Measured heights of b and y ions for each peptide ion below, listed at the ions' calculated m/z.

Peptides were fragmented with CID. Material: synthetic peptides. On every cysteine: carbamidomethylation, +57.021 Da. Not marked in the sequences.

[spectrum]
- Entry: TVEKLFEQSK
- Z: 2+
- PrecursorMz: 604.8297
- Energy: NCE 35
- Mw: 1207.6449
|mass|Relative intensity|annotation|
|---|---|---|
|201.123|15|b2+|
|234.145|9|y2+|
|286.176|1|b5++|
|330.166|11|b3+|
|362.203|20|y3+|
|376.203|1|y6++|
|440.250|11|y7++|
|458.261|9|b4+|
|488.261|1|b8++|
|491.246|23|y4+|
|504.772|70|y8++|
|531.777|1|b9++|
|554.306|14|y9++|
|571.345|33|b5+|
|638.314|89|y5+|
|718.413|17|b6+|
|751.398|100|y6+|
|847.456|29|b7+|
|879.493|52|y7+|
|975.515|9|b8+|
|1008.536|76|y8+|
|1062.547|8|b9+|
|1107.604|1|y9+|

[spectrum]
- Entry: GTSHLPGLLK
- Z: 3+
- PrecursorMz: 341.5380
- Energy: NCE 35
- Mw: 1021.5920
|mass|Relative intensity|annotation|
|---|---|---|
|147.113|1|y1+|
|159.076|8|b2+|
|187.144|1|y3++|
|192.087|1|b4++|
|246.108|1|b3+|
|248.629|1|b5++|
|260.197|2|y2+|
|264.181|41|y5++|
|297.156|4|b6++|
|320.723|6|y6++|
|325.666|2|b7++|
|373.281|3|y3+|
|382.208|1|b8++|
|383.167|2|b4+|
|389.253|1|y7++|
|430.302|8|y4+|
|432.769|100|y8++|
|438.751|1|b9++|
|483.293|1|y9++|
|496.251|2|b5+|
|527.355|17|y5+|
|593.304|1|b6+|
|640.439|1|y6+|
|650.326|1|b7+|
|763.410|1|b8+|

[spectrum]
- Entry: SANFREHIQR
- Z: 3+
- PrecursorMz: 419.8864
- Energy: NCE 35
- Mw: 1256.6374
|mass|Relative intensity|annotation|
|---|---|---|
|152.092|1|y2++|
|159.076|4|b2+|
|175.119|6|y1+|
|208.634|1|y3++|
|273.119|1|b3+|
|277.164|2|y4++|
|288.648|1|b5++|
|303.178|5|y2+|
|341.685|3|y5++|
|353.169|1|b6++|
|416.262|2|y3+|
|419.736|1|y6++|
|421.699|1|b7++|
|478.241|4|b8++|
|493.270|21|y7++|
|550.291|100|y8++|
|553.320|2|y4+|
|576.289|1|b5+|
|585.810|10|y9++|
|682.363|1|y5+|
|705.331|1|b6+|
|838.464|1|y6+|
|842.390|1|b7+|

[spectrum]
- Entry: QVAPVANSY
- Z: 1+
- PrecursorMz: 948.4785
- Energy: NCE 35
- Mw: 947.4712
|mass|Relative intensity|annotation|
|---|---|---|
|269.113|1|y2+|
|299.171|1|b3+|
|383.156|1|y3+|
|396.224|1|b4+|
|454.193|3|y4+|
|495.293|6|b5+|
|553.262|1|y5+|
|566.330|7|b6+|
|650.314|100|y6+|
|680.373|7|b7+|
|721.352|53|y7+|
|767.405|8|b8+|
|820.420|1|y8+|

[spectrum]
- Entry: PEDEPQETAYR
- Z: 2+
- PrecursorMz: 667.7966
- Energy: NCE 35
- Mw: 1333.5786
|mass|Relative intensity|annotation|
|---|---|---|
|227.103|11|b2+|
|320.158|1|y5++|
|338.182|4|y2+|
|342.130|18|b3+|
|384.188|1|y6++|
|409.219|7|y3+|
|432.714|3|y7++|
|471.172|34|b4+|
|497.235|1|y8++|
|510.267|13|y4+|
|568.225|2|b5+|
|619.270|1|y10++|
|639.310|6|y5+|
|696.284|2|b6+|
|767.368|4|y6+|
|825.326|5|b7+|
|864.421|100|y7+|
|926.374|3|b8+|
|993.464|14|y8+|
|997.411|1|b9+|
|1108.491|41|y9+|
|1160.474|1|b10+|
|1237.533|7|y10+|

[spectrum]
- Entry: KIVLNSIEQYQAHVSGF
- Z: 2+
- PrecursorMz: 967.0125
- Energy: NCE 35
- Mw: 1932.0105
|mass|Relative intensity|annotation|
|---|---|---|
|310.140|1|y3+|
|341.255|3|b3+|
|409.208|3|y4+|
|449.274|1|b8++|
|454.339|7|b4+|
|513.303|1|b9++|
|546.267|17|y5+|
|568.382|2|b5+|
|583.267|1|y10++|
|617.304|11|y6+|
|655.414|3|b6+|
|683.325|1|y12++|
|694.383|4|b12++|
|740.347|10|y13++|
|745.363|13|y7+|
|762.912|76|b13++|
|768.498|14|b7+|
|812.446|100|b14++|
|855.962|57|b15++|
|884.473|32|b16++|
|897.540|15|b8+|
|902.965|5|y16++|
|908.426|19|y8+|
|1025.599|12|b9+|
|1036.485|12|y9+|
|1165.527|27|y10+|
|1188.662|16|b10+|
|1278.611|9|y11+|
|1316.721|16|b11+|
|1365.643|20|y12+|
|1387.758|20|b12+|
|1479.686|12|y13+|
|1524.817|3|b13+|
|1592.770|10|y14+|
|1623.885|1|b14+|
|1691.839|5|y15+|
|1804.923|1|y16+|

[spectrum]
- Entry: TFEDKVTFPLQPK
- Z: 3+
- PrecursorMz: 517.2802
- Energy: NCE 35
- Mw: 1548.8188
|mass|Relative intensity|annotation|
|---|---|---|
|147.113|1|y1+|
|243.158|1|y4++|
|244.166|2|y2+|
|249.123|12|b2+|
|291.684|27|y5++|
|311.148|1|b5++|
|360.682|1|b6++|
|365.218|7|y6++|
|372.224|2|y3+|
|378.166|1|b3+|
|411.206|4|b7++|
|415.742|2|y7++|
|465.276|1|y8++|
|484.740|16|b8++|
|493.193|2|b4+|
|529.324|1|y9++|
|533.266|1|b9++|
|582.361|38|y5+|
|586.837|8|y10++|
|589.808|1|b10++|
|621.288|1|b5+|
|651.359|100|y11++|
|653.838|2|b11++|
|702.364|2|b12++|
|720.356|4|b6+|
|724.893|7|y12++|
|729.429|6|y6+|
|821.404|6|b7+|
|830.477|2|y7+|
|929.545|1|y8+|
|968.472|8|b8+|
|1057.641|1|y9+|

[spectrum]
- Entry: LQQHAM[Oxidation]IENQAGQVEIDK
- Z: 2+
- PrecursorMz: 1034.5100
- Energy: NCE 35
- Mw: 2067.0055
|mass|Relative intensity|annotation|
|---|---|---|
|370.208|4|b3+|
|375.224|20|y3+|
|494.259|3|y9++|
|504.266|51|y4+|
|507.267|18|b4+|
|551.280|5|y10++|
|578.305|44|b5+|
|603.335|38|y5+|
|605.288|5|b10++|
|640.806|6|b11++|
|669.317|1|b12++|
|725.340|39|b6+|
|731.393|11|y6+|
|733.346|11|b13++|
|782.880|25|b14++|
|788.415|87|y7+|
|838.424|78|b7+|
|847.402|20|b15++|
|849.909|47|y15++|
|859.452|76|y8+|
|903.944|30|b16++|
|913.939|37|y16++|
|961.457|94|b17++|
|967.467|67|b8+|
|987.511|22|y9+|
|1081.510|22|b9+|
|1101.553|78|y10+|
|1209.568|47|b10+|
|1230.596|100|y11+|
|1280.605|63|b11+|
|1337.627|13|b12+|
|1343.680|50|y12+|
|1465.685|45|b13+|
|1490.716|52|y13+|
|1561.753|55|y14+|
|1564.754|55|b14+|
|1693.796|40|b15+|
|1698.812|19|y15+|
|1806.880|15|b16+|
|1826.870|3|y16+|
|1921.907|4|b17+|

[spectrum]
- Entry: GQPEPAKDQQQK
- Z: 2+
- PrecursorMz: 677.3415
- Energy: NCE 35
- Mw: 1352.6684
|mass|Relative intensity|annotation|
|---|---|---|
|275.171|4|y2+|
|412.183|4|b4+|
|412.201|4|b8++|
|423.227|3|y7++|
|471.754|15|y8++|
|531.289|17|y4+|
|540.259|1|b10++|
|584.801|100|y10++|
|604.289|3|b11++|
|646.315|6|y5+|
|648.831|13|y11++|
|774.410|5|y6+|
|823.394|9|b8+|
|845.448|5|y7+|
|942.500|34|y8+|
|1079.512|5|b10+|
|1168.596|18|y10+|

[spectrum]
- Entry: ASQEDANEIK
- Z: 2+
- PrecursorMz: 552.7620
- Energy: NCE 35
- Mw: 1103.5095
|mass|Relative intensity|annotation|
|---|---|---|
|159.076|1|b2+|
|260.197|14|y2+|
|287.135|4|b3+|
|345.177|2|y6++|
|389.239|9|y3+|
|409.698|1|y7++|
|416.178|14|b4+|
|473.727|100|y8++|
|503.282|20|y4+|
|517.243|33|y9++|
|531.205|11|b5+|
|574.320|18|y5+|
|602.242|5|b6+|
|689.346|47|y6+|
|716.285|4|b7+|
|818.389|63|y7+|
|845.327|9|b8+|
|946.448|12|y8+|
|958.411|14|b9+|
|1033.480|1|y9+|